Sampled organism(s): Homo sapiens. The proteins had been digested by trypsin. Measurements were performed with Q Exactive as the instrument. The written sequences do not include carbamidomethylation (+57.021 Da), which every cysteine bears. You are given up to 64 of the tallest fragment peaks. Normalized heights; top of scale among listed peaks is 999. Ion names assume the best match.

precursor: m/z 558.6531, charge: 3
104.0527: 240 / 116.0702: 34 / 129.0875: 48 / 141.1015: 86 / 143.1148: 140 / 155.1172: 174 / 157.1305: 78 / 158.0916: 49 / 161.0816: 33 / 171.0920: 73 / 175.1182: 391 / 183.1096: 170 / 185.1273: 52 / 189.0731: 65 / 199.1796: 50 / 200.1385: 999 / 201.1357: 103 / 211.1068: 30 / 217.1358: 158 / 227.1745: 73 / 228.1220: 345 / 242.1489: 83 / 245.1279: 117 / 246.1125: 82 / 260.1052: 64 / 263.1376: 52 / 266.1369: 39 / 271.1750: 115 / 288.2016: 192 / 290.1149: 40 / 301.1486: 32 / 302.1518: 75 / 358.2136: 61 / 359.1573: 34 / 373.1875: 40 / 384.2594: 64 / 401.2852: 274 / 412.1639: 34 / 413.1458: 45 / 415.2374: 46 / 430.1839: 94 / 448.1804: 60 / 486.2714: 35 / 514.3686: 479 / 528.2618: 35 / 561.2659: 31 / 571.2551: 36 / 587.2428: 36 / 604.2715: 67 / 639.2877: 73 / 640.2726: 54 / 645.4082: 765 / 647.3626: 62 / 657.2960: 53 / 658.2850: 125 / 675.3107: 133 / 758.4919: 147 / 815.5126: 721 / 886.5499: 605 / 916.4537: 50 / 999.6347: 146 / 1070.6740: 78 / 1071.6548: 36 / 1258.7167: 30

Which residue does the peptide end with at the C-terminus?
Arginine, i.e. R.

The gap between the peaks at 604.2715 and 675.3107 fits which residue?
Between the peaks lies a gap of 71.0392, matching alanine (A), for which the residue mass is 71.0371.

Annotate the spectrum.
[(175.1182, "y1 +R"), (288.2016, "y2 +L"), (401.2852, "y3 +L"), (514.3686, "y4 +L"), (645.4082, "y5 +M"), (758.4919, "y6 +I"), (815.5126, "y7 +G"), (886.5499, "y8 +A"), (999.6347, "y9 +I"), (1070.6740, "y10 +A"), (604.2715, "b6"), (675.3107, "b7 +A"), (916.4537, "b10 +IAG"), (158.0916, "y1-NH3"), (271.1750, "y2-NH3"), (384.2594, "y3-NH3"), (211.1068, "b2-NH3"), (587.2428, "b6-NH3"), (657.2960, "b7-H2O"), (658.2850, "b7-NH3"), (200.1385, "a2"), (185.1273, "internal AI"), (199.1796, "internal LL-CO"), (227.1745, "internal LL"), (242.1489, "internal IAG"), (260.1052, "internal GMA"), (290.1149, "internal TGM"), (302.1518, "internal GIM"), (358.2136, "internal IML"), (373.1875, "internal GMAI"), (415.2374, "internal GIML"), (104.0527, "imm. M")]

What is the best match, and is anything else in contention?
NISTGMAIAGIMLLLR 0.99

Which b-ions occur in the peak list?
b6, b7 and b10.

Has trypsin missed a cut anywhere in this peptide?
None were missed.

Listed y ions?
y1, y2, y3, y4, y5, y6, y7, y8, y9 and y10.